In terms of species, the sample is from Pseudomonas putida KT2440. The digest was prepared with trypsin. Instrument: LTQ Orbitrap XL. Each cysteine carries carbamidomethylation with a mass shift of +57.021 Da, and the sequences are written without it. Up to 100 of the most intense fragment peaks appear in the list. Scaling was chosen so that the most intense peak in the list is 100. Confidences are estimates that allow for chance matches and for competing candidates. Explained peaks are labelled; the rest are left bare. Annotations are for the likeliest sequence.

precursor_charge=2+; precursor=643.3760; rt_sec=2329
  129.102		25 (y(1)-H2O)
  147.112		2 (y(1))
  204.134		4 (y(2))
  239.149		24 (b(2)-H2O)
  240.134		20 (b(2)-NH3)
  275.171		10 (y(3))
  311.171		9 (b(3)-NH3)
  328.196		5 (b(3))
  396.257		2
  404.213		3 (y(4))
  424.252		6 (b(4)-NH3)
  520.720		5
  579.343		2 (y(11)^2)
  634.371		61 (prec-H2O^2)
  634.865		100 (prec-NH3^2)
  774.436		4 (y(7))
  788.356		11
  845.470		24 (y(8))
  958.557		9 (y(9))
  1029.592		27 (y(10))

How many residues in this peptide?
It has 12 residues.

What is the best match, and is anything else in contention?
QKAIAEKIEAGK - near certain

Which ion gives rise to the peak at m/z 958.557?
m/z 958.557 is due to y(9), that is, the last 9 residues (IAEKIEAGK), charge 1+.

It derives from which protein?
Large ribosomal subunit protein uL1 (rplA, Q88QP4), residues 8 to 19.

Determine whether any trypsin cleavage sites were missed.
2 skipped, after K2 and K7.